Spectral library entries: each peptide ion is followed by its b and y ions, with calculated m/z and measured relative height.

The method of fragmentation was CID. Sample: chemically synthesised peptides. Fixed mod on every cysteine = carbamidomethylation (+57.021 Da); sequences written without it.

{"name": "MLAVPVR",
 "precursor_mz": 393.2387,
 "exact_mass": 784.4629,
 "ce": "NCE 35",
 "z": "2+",
 "masses": [175.119,245.132,271.176,274.187,316.169,327.719,371.240,415.237,470.309,512.290,541.346,611.359,654.430],
 "heights": [1,42,1,1,15,2,28,14,14,1,100,1,9],
 "assignment": ["y1","b2","y5^2+","y2","b3","y6^2+","y3","b4","y4","b5","y5","b6","y6"]}

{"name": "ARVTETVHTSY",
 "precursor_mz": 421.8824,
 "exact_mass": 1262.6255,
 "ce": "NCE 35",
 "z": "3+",
 "masses": [164.111,182.081,214.634,228.146,254.114,269.113,279.156,303.648,327.214,329.680,354.172,370.161,379.214,428.262,447.743,469.217,498.267,507.220,518.751,541.783,557.304,596.801,606.288,658.352,707.336,757.420,836.378,894.479],
 "heights": [1,30,1,2,1,3,12,2,2,14,25,6,3,3,4,1,6,6,1,100,12,1,10,2,14,1,1,1],
 "assignment": ["b3^2+","y1","b4^2+","b2","y4^2+","y2","b5^2+","y5^2+","b3","b6^2+","y6^2+","y3","b7^2+","b4","b8^2+","y8^2+","b9^2+","y4","y9^2+","b10^2+","b5","y10^2+","y5","b6","y6","b7","y7","b8"]}

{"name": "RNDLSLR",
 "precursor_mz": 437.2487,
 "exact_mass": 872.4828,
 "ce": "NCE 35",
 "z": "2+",
 "masses": [175.119,250.135,271.151,288.203,293.651,350.193,359.198,375.235,386.178,488.319,499.262,586.294,603.346,699.378,717.389],
 "heights": [27,1,10,5,1,1,1,5,82,100,10,22,9,36,20],
 "assignment": ["y1","b4^2+","b2","y2","b5^2+","b6^2+","y6^2+","y3","b3","y4","b4","b5","y5","b6","y6"]}

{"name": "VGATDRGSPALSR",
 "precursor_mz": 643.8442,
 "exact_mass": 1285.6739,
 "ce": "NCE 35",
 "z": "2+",
 "masses": [228.134,262.151,300.659,329.169,329.182,375.235,421.212,422.243,444.209,446.272,456.730,479.757,513.272,530.281,543.325,565.799,594.310,600.310,630.357,657.331,687.378,744.363,841.416,843.480,912.453,958.506,1025.537,1059.554,1112.569,1130.591],
 "heights": [3,6,1,3,3,5,1,100,6,5,6,5,5,17,32,13,16,40,13,2,34,12,3,1,23,2,25,4,17,9],
 "assignment": ["b3","y2","b6^2+","b7^2+","b4","y3","b9^2+","y8^2+","b5","y4","b10^2+","y9^2+","b11^2+","y10^2+","y5","y11^2+","y12^2+","b6","y6","b7","y7","b8","b9","y8","b10","y9","b11","y10","b12","y11"]}

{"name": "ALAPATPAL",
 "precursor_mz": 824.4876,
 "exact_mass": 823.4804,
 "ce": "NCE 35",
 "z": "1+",
 "masses": [256.166,300.192,353.218,401.239,424.255,472.277,525.303,569.329,622.356,640.366,693.393,753.451],
 "heights": [1,11,1,6,2,1,72,100,4,27,13,1],
 "assignment": ["b3","y3","b4","y4","b5","y5","b6","y6","b7","y7","b8","y8"]}

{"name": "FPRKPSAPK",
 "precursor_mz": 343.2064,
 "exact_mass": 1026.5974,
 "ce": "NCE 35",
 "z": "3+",
 "masses": [147.113,201.118,244.166,245.128,250.147,265.166,313.692,315.203,357.208,392.245,392.727,401.230,402.235,440.772,441.253,499.287,529.325,626.377,627.382,713.409,784.446],
 "heights": [4,1,5,2,22,6,6,3,1,4,22,1,8,100,100,6,12,1,1,1,1],
 "assignment": ["y1","b3^2+","y2","b2","y5^2+","b4^2+","b5^2+","y3","b6^2+","y7^2+","b7^2+","b3","y4","y8^2+","b8^2+","y5","b4","b5","y6","b6","b7"]}